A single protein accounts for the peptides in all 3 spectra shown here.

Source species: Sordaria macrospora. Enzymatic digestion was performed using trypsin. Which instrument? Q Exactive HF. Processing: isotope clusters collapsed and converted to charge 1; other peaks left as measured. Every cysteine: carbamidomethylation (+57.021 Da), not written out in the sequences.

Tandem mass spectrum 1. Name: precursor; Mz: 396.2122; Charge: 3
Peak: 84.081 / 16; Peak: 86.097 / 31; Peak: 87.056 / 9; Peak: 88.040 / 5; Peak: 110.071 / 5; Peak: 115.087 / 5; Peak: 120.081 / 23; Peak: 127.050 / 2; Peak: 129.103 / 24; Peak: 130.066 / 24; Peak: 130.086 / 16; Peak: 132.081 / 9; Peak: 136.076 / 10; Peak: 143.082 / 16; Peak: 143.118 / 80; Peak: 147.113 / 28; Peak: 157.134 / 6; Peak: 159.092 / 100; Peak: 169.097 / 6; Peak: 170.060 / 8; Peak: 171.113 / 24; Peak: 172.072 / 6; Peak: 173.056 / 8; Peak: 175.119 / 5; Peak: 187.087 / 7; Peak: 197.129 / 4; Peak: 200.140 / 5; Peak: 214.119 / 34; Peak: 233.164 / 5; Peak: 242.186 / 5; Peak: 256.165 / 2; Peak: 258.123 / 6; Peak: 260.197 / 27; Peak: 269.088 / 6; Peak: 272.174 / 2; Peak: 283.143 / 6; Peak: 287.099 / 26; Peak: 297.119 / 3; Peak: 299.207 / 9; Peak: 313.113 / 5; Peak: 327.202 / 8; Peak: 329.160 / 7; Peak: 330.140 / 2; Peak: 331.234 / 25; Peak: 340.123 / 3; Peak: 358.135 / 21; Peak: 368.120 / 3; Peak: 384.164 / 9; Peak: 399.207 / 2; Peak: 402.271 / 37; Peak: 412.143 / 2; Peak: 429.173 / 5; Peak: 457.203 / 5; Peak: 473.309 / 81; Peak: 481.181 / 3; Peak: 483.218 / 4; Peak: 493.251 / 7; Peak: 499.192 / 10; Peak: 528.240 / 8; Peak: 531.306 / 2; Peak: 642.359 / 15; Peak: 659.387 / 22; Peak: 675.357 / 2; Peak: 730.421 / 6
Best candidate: AVDGNAWAAALK
Chance of being right: 99%
Annotation:
| m/z | ion |
|---|---|
| 84.081 | K-NH3 immonium |
| 86.097 | L/I immonium |
| 87.056 | N immonium |
| 88.040 | D immonium |
| 115.087 | internal AA-CO |
| 129.103 | y1-H2O |
| 130.086 | y1-NH3 |
| 143.082 | internal AA |
| 143.118 | a2 |
| 147.113 | y1 |
| 159.092 | W immonium |
| 171.113 | b2 |
| 172.072 | internal GN |
| 173.056 | internal DG |
| 214.119 | internal AAA |
| 242.186 | y2-H2O |
| 256.165 | internal AAL |
| 258.123 | internal AW |
| 260.197 | y2 |
| 287.099 | internal DGN |
| 327.202 | internal AAAL |
| 329.160 | internal AWA |
| 331.234 | y3 |
| 358.135 | internal DGNA |
| 402.271 | y4 |
| 457.203 | b5 |
| 473.309 | y5 |
| 528.240 | b6 |
| 642.359 | y6-NH3 |
| 659.387 | y6 |
| 730.421 | y7 |

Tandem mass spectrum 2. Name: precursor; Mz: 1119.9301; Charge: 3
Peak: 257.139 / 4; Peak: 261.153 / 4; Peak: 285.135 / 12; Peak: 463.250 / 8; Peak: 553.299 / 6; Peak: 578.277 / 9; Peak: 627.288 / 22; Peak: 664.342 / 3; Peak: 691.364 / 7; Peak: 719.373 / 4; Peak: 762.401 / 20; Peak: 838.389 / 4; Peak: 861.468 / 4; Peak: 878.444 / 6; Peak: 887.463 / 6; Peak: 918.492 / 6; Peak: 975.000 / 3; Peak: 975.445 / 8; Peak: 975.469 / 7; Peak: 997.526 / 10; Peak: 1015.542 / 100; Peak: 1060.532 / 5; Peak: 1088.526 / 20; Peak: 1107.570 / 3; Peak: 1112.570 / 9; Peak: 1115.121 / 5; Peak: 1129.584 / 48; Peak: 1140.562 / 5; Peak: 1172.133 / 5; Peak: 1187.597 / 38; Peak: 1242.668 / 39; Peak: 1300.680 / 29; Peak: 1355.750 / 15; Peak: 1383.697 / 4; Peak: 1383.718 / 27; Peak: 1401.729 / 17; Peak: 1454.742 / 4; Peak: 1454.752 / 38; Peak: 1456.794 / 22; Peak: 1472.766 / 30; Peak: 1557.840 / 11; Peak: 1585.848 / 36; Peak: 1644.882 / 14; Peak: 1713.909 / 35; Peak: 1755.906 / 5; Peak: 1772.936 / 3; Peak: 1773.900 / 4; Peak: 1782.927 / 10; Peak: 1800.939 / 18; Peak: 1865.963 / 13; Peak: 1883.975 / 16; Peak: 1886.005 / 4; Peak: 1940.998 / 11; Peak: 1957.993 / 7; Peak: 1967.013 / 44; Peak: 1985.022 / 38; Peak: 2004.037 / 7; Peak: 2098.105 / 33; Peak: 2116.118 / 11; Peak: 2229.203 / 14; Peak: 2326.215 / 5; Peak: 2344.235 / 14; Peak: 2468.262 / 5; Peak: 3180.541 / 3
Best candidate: HFINDPNHLVLTALQSTTLLNPGVALDTTNK
Chance of being right: 99%
Annotation:
| m/z | ion |
|---|---|
| 257.139 | a2 |
| 261.153 | y2 |
| 285.135 | b2 |
| 463.250 | y4 |
| 553.299 | internal PGVALD |
| 578.277 | y5 |
| 627.288 | b5 |
| 691.364 | y6 |
| 762.401 | y7 |
| 838.389 | b7 |
| 861.468 | y8 |
| 918.492 | y9 |
| 975.445 | b8 |
| 997.526 | y10-H2O |
| 1015.542 | y10 |
| 1060.532 | a9 |
| 1088.526 | b9 |
| 1129.584 | y11 |
| 1172.133 | b21^2+ |
| 1187.597 | b10 |
| 1242.668 | y12 |
| 1300.680 | b11 |
| 1355.750 | y13 |
| 1383.718 | b12-H2O |
| 1401.729 | b12 |
| 1454.752 | b13-H2O |
| 1456.794 | y14 |
| 1472.766 | b13 |
| 1557.840 | y15 |
| 1585.848 | b14 |
| 1644.882 | y16 |
| 1713.909 | b15 |
| 1755.906 | y17-NH3 |
| 1772.936 | y17 |
| 1782.927 | b16-H2O |
| 1800.939 | b16 |
| 1883.975 | b17-H2O |
| 1985.022 | b18-H2O |
| 2098.105 | b19-H2O |
| 2116.118 | b19 |
| 2229.203 | b20 |
| 2326.215 | b21-NH3 |

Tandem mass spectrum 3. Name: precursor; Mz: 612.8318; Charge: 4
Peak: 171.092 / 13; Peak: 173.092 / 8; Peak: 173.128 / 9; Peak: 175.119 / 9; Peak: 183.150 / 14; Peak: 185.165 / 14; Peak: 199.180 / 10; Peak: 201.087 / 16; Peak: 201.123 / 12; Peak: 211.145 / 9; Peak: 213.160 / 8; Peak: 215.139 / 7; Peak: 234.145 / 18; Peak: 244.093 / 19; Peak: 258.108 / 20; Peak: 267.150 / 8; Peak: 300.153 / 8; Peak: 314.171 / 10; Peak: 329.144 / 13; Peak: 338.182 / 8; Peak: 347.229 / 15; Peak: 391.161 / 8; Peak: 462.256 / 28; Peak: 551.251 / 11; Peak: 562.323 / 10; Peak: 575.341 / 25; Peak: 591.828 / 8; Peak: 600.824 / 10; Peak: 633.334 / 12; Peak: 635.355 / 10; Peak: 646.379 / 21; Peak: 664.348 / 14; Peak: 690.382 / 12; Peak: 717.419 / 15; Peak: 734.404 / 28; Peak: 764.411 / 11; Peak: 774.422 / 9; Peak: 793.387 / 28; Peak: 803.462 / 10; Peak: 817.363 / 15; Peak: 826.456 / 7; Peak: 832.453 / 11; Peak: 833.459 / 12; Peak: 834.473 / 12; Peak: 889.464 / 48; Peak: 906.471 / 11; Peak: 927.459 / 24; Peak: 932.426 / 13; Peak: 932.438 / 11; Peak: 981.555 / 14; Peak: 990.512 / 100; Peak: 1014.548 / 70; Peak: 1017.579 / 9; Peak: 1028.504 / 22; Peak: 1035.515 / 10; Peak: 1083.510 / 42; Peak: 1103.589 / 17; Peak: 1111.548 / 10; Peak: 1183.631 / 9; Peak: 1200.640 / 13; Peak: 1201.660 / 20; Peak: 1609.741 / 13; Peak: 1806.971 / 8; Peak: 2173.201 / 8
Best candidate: GAEAILSHLNKNPLTGDAAIDLSK
Chance of being right: 99%
Annotation:
| m/z | ion |
|---|---|
| 234.145 | y2 |
| 244.093 | internal GDA |
| 258.108 | b3 |
| 314.171 | internal EAI |
| 329.144 | b4 |
| 338.182 | internal LSH |
| 347.229 | y3 |
| 462.256 | y4 |
| 575.341 | y5 |
| 591.828 | y12-H2O^2+ |
| 600.824 | y12^2+ |
| 646.379 | y6 |
| 717.419 | y7 |
| 826.456 | y16-H2O^2+ |
| 889.464 | y9 |
| 990.512 | y10 |
| 1103.589 | y11 |
| 1183.631 | y12-NH3 |
| 1200.640 | y12 |
| 1806.971 | y17 |
| 2173.201 | y21-H2O |

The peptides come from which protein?
Dihydroxyacetone kinase (SMACR_02626, A0A8S9A4M4).

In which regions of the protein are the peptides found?
HFINDPNHLVLTALQSTTLLNPGVALDTTNK (5-35), GAEAILSHLNKNPLTGDAAIDLSK (453-476), AVDGNAWAAALK (518-529).

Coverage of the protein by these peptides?
Of 650 residues, they cover 67 (10%).